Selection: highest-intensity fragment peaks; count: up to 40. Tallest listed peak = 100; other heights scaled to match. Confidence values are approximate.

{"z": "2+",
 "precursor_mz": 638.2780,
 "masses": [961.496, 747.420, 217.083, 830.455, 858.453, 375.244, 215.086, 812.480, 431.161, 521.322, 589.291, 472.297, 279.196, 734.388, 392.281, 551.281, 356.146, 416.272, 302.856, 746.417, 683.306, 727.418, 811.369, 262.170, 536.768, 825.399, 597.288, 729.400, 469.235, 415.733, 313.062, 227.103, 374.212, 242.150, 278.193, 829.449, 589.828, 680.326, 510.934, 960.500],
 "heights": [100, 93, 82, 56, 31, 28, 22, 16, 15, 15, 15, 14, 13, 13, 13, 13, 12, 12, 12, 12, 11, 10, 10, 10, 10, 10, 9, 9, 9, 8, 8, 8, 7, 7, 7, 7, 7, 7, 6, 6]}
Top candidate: SEMT(ph)PEELQK(+4), probability 99%
Mods: phosphorylation on T4 and a SILAC label on K10; Elemental formula: C49H79[2H]4N12O23PS; Calculated monoisotopic mass: 1274.5403 Da; Backbone bonds with an ion: 5 of 9; Species: Homo sapiens; Order not fixed by the main ion series: S1-E2, M3-T4, P5-E6, Q9-K10
Identified fragments: y8-H3PO4 = 961.496, y6 = 747.420, b2 = 217.083, y7-H3PO4 = 830.455, b4-H3PO4 = 431.161, y4 = 521.322, prec-H3PO4^2 = 589.291, y2 = 279.196, y3 = 392.281, PEE internal = 356.146, y2-NH3 = 262.170, PEELQ internal = 597.288, y6-H2O = 729.400, y7-H3PO4^2 = 415.733, MT(ph) internal = 313.062, PE internal = 227.103, y6^2 = 374.212, LQ internal = 242.150

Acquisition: The biological material was derived from Homo sapiens. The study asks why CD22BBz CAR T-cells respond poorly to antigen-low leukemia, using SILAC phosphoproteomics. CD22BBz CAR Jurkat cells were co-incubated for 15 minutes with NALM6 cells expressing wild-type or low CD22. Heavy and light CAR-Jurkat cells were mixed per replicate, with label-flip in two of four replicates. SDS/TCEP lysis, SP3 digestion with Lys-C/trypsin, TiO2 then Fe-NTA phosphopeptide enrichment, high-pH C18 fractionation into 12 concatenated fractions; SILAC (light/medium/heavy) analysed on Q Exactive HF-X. Protease: trypsin. Instrument of acquisition: Q Exactive HF-X. Peaks come from MaxQuant's processed lists, in which most multiply charged fragments are given as 1+.